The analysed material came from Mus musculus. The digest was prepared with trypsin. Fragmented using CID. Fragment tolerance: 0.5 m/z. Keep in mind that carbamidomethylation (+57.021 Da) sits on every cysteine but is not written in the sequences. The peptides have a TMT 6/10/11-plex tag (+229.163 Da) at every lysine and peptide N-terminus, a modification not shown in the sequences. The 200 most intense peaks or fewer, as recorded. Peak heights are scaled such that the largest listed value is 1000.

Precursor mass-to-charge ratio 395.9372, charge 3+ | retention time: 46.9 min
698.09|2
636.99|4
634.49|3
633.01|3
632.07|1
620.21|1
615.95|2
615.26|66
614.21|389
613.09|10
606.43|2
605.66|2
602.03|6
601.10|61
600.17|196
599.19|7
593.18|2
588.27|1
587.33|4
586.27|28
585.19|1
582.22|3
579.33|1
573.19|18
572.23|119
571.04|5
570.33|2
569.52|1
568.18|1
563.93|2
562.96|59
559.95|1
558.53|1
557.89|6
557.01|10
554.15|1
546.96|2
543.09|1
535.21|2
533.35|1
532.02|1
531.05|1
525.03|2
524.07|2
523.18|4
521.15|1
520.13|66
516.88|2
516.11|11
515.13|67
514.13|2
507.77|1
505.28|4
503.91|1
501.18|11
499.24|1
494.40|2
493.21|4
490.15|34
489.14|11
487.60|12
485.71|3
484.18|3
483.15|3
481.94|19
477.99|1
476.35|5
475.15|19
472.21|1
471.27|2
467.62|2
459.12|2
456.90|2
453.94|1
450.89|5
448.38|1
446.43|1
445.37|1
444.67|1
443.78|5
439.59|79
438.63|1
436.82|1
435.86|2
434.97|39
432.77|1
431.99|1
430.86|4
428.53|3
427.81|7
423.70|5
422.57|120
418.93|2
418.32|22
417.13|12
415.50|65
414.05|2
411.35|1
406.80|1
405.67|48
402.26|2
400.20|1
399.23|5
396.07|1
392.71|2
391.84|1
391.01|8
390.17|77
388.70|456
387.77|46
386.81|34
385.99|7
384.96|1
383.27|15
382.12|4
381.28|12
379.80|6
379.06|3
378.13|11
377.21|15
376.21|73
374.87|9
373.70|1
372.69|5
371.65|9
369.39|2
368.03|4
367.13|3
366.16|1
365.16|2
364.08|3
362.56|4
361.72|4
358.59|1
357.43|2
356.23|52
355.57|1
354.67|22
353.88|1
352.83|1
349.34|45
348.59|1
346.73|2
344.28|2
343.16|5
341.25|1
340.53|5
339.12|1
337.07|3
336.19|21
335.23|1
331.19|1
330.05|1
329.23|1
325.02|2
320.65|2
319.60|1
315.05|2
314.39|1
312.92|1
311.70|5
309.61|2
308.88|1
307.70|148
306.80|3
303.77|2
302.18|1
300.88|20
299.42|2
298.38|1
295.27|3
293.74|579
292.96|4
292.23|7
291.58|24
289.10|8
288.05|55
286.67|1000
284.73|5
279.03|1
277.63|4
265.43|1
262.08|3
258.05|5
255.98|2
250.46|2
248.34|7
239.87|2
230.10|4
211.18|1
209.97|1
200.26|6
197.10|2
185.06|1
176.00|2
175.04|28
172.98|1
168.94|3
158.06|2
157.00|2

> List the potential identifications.
SVVVPVK, probability 85% or TVAIPVK, probability 10%

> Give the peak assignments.
286.67 is y3^2; 614.21 is b4; 307.70 is b4^2; 572.23 is y3; 376.21 is y1; 515.13 is b3; 615.26 is b4 13C; 356.23 is b5^2; 405.67 is b6^2; 336.19 is y4^2; 573.19 is y3 13C; 377.21 is y1 13C; 516.11 is b3 13C

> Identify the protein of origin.
Neurobeachin (Nbea, Q9EPN1), residues 1780 to 1786.

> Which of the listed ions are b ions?
b3, b4, b5 and b6.